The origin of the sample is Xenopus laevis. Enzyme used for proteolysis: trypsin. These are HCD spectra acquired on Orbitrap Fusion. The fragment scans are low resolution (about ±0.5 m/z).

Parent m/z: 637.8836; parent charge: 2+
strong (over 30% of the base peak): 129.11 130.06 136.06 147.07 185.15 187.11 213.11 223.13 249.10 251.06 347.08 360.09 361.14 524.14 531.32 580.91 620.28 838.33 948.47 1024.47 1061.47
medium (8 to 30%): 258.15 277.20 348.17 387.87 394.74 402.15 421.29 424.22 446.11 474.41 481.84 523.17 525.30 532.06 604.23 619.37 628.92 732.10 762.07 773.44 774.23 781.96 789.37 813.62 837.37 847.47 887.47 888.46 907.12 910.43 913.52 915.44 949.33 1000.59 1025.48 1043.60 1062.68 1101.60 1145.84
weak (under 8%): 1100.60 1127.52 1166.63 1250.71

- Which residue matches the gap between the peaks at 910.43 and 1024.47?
  Between the peaks lies a gap of 114.04, matching asparagine (N), for which the residue mass is 114.04.

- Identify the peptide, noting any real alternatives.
  HINPVAAALIQK
Conf.: 99%

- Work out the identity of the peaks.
  147.07 is y1 | 223.13 is a2 | 251.06 is b2 | 347.08 is b3-H2O | 604.23 is a6 | 628.92 is p-H2O++ | 774.23 is b8 | 887.47 is b9 | 910.43 is y9 | 1000.59 is b10 | 1024.47 is y10 | 1025.48 is y10 M+1 | 1100.60 is a11